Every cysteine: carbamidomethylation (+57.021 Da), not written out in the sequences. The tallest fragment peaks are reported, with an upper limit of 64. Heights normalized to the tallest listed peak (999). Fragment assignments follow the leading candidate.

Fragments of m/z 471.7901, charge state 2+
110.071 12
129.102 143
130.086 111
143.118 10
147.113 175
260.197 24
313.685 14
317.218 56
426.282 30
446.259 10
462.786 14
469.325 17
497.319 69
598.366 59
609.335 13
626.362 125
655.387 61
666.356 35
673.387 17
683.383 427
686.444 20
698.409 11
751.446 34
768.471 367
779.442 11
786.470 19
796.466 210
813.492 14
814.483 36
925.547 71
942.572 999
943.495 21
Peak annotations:
147.113 → y1
260.197 → y2
317.218 → y3
446.259 → y4
673.387 → y7
786.470 → y8
426.282 → b4
497.319 → b5
626.362 → b6
313.685 → b6^2
683.383 → b7
796.466 → b8
129.102 → y1-18
130.086 → y1-17
609.335 → b6-17
666.356 → b7-17
779.442 → b8-17
469.325 → a5
598.366 → a6
655.387 → a7
768.471 → a8
462.786 → precursor-18^2
942.572 → precursor
Peptide: RLGVAEGLK
P(correct): 99%
Modified residues: none
Formula: C41H75N13O12
Calculated mass: 941.5658 Da
Matched intensity: 93%
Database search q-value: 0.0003
Precursor neutral mass: 941.566 Da

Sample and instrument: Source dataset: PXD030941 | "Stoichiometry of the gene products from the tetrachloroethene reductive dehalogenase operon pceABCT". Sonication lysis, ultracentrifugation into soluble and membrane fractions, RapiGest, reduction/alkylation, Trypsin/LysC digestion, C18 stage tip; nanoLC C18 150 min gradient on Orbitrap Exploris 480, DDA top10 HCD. The protease used was trypsin. MS instrument: Orbitrap Exploris 480.